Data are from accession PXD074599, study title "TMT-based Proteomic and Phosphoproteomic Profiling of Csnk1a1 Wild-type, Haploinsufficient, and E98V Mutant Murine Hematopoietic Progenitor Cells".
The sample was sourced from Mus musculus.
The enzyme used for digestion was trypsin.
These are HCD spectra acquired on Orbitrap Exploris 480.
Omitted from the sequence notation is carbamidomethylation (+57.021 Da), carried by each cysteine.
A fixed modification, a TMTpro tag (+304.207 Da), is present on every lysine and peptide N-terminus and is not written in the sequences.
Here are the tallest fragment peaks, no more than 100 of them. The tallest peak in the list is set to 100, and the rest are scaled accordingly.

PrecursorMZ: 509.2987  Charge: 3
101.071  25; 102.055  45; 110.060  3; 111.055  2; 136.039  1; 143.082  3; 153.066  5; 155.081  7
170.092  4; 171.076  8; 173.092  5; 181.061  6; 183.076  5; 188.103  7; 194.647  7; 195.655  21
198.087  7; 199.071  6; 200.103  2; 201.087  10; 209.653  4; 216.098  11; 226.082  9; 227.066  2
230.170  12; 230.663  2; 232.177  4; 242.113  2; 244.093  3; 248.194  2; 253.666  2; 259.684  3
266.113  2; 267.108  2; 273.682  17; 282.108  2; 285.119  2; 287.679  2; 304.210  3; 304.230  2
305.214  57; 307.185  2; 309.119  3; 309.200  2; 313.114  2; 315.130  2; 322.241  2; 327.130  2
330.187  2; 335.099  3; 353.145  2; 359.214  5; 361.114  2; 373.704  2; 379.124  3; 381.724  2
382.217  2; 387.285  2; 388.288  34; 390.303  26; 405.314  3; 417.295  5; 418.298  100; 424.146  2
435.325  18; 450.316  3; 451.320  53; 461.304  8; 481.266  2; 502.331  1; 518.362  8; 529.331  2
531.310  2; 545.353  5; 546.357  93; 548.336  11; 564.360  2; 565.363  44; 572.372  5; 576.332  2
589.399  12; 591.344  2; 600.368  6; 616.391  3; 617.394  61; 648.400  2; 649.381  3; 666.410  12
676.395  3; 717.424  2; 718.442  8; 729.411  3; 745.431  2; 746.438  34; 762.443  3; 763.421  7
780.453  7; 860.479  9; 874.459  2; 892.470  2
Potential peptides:
#1 IQAENTNK - confident, 99%
PTMs: only the fixed ones | Formula: C53[13C]14H114N14[15N]4O21 | Calculated mass: 1524.8757 Da | Precursor error: -0.9 ppm | Bonds covered: 7 of 7 | From protein: B-cell receptor-associated protein 29 (Bcap29, Q61334) | Residues: 139-146 | Organism: Mus musculus | Precursor neutral mass: 1524.874 Da
Marked peaks:
imm. Q: 101.071
imm. E: 102.055
internal-AE-CO: 173.092
internal-AE-H2O: 183.076
internal-NT-CO: 188.103
internal-NT-H2O: 198.087
internal-QA: 200.103
internal-AE: 201.087
internal-NT: 216.098
internal-EN-H2O: 226.082
internal-EN: 244.093
tag ion: 305.214
internal-AEN: 315.130
y4-H2O++: 381.724
y4-NH3++: 382.217
a1+: 390.303
b1+: 418.298
y1+: 451.320
a2+: 518.362
b2-NH3+: 529.331
b2+: 546.357
y2-NH3+: 548.336
y2+: 565.363
a3+: 589.399
b3-NH3+: 600.368
b3+: 617.394
y3-H2O+: 648.400
y3-NH3+: 649.381
y3+: 666.410
a4+: 718.442
b4-NH3+: 729.411
b4+: 746.438
y4-H2O+: 762.443
y4-NH3+: 763.421
y4+: 780.453
b5+: 860.479
y5-NH3+: 892.470